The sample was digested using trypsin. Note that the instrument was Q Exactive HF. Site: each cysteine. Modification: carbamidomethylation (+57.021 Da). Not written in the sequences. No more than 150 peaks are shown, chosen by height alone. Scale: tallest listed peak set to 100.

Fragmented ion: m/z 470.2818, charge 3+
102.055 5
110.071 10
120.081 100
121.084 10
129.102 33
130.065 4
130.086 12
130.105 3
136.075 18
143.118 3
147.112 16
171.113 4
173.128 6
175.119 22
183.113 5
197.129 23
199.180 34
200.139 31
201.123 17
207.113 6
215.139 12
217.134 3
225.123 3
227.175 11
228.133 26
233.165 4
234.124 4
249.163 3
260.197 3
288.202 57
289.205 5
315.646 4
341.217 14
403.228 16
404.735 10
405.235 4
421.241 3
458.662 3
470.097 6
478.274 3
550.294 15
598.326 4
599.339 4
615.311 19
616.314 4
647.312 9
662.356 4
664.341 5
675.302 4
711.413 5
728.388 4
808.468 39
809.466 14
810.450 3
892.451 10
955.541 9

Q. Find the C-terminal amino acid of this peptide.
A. K, lysine.

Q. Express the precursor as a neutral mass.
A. 1407.824 Da, where the mass equals 3 times (m/z − 1.00728).

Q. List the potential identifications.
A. LLNIFPLSNHLK
Match confidence: high, 99%

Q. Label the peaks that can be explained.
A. 147.112 = y1 +K, 260.197 = y2 +L, 598.326 = y5 +SNH, 711.413 = y6 +L, 808.468 = y7 +P, 404.735 = y7++, 955.541 = y8 +F, 478.274 = y8++, 227.175 = b2 +LL, 341.217 = b3 +N, 129.102 = y1-H2O, 130.086 = y1-NH3, 199.180 = a2, 173.128 = internal LS-CO, 183.113 = internal LS-H2O, 200.139 = internal LN-CO, 201.123 = internal LS, 228.133 = internal LN, 662.356 = internal PLSNHL, 110.071 = imm(H), 120.081 = imm(F), 121.084 = imm(F) isotope, 130.105 = y1-H2O isotope, 405.235 = y7++ isotope, 809.466 = y7 isotope
Another precursor seems to contribute: ELFKDINFDLR, 3+, precursor 470.59. Ions: 175.119 = y1, 288.202 = y2, 403.228 = y3, 550.294 = y4, 664.341 = y5, 892.451 = y7